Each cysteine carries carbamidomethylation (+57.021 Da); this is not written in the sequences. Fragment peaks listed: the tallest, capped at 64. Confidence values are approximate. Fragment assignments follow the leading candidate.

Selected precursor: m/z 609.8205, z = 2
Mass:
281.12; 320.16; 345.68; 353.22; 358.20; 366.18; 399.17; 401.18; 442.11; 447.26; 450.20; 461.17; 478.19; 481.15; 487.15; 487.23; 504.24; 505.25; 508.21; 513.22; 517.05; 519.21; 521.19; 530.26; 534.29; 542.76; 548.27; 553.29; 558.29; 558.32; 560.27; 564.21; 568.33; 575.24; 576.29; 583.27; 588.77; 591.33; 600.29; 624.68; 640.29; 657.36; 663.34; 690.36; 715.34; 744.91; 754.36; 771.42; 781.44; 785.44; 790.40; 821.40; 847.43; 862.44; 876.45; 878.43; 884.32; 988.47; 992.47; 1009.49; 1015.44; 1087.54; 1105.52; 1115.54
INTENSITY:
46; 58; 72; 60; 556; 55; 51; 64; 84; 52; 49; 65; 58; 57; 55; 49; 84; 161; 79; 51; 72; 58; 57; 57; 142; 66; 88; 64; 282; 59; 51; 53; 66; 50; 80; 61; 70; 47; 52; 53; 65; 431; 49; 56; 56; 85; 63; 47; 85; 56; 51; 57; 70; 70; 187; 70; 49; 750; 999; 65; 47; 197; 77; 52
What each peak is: 358.20 -> y4 | 558.29 -> y6 +AE | 657.36 -> y7 +V | 992.47 -> y10 +DGY | 553.29 -> y11++ +L | 1087.54 -> y11-H2O
Candidate: ILDGYVAEPGGK
Match probability: 90%
Runners-up: none close
Mods: none; Precursor mass error: -2.3 ppm; Bond coverage: 5 of 11; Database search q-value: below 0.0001; From protein: Imidazolonepropionase-related amidohydrolase (CCNA_00302, A0A0H3C5L3); Protein positions: 59-70; Order not shown by the fragments: D3-Y5, A7-E8, P9-K12

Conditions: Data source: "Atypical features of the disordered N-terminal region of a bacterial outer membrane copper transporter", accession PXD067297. The specimen is from Caulobacter vibrioides NA1000. Experimental condition: strain: NA1000; medium: PYE. Enzyme used for proteolysis: trypsin. Note that the instrument was timsTOF Pro.